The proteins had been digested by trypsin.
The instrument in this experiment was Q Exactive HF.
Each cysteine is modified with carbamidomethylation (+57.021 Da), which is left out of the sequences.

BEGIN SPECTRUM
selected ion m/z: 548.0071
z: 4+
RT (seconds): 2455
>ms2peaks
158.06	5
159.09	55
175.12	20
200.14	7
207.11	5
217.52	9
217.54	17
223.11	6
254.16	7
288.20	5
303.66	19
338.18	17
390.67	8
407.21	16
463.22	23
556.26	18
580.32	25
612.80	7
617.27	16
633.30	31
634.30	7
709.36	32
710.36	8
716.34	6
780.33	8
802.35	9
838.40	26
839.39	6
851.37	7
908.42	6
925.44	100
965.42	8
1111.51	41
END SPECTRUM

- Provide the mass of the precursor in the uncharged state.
  (m/z − 1.00728) × 4 = 2187.999 Da.

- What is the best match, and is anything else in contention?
  1. YSRPEM[Oxidation]ANIWSEENKYR | 99%

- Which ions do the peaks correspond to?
  175.12  y1+
338.18  y2+
580.32  y4+
709.36  y5+
838.40  y6+
925.44  y7+
463.22  y7++
1111.51  y8+
556.26  y8++
612.80  y9++
407.21  b3+
633.30  b5+
780.33  b6+
390.67  b6++
851.37  b7+
965.42  b8+
908.42  y7-NH3+
716.34  b6-CH4SO+
223.11  a2+
159.09  imm(W)

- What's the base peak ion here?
  The signal at m/z 925.44 is annotated y7+: the last 7 residues (SEENKYR), charge 1+.